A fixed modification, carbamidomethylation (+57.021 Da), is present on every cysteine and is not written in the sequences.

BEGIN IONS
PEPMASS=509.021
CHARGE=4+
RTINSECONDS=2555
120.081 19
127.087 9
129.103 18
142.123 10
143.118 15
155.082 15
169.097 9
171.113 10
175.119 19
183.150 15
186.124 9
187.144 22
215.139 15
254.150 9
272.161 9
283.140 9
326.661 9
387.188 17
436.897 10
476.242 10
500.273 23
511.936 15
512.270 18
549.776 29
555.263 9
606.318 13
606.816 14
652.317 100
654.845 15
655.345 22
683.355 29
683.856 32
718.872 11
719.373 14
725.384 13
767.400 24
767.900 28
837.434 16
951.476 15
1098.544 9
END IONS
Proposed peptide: ITGLDPAGPLFNGKPHQDR
Confidence in the match: 99%
Modified residues: none; Elemental formula: C90H141N27O27; Intensity explained: 93%; Bond coverage: 13 of 18; Species: Homo sapiens; Measured neutral mass: 2032.055 Da; Order not fixed by the main ion series: I1-T2, L4-D5, G13-K14, H16-D18
Peak labels: Imm-F 120.081 | int GP-CO 127.087 | int GL-CO 143.118 | int GP 155.082 | int PA 169.097 | int GL 171.113 | y_1+ 175.119 | int GK 186.124 | a_2+ 187.144 | b_2+ 215.139 | b_3-H2O+ 254.150 | b_3+ 272.161 | y_5++ 326.661 | int TGLD 387.188 | y_11+++ 436.897 | y_8++ 476.242 | b_5+ 500.273 | y_14+++ 511.936 | y_14+++ isotope 512.270 | y_9++ 549.776 | y_4+ 555.263 | y_10++ 606.318 | y_10++ isotope 606.816 | y_5+ 652.317 | y_11++ 654.845 | y_11++ isotope 655.345 | y_12++ 683.355 | y_12++ isotope 683.856 | y_13++ 718.872 | y_13++ isotope 719.373 | b_8+ 725.384 | y_14++ 767.400 | y_14++ isotope 767.900 | y_7+ 837.434 | y_8+ 951.476 | y_9+ 1098.544

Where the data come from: Sampled organism(s): Homo sapiens. The digest was prepared with trypsin. Fragmentation method: HCD.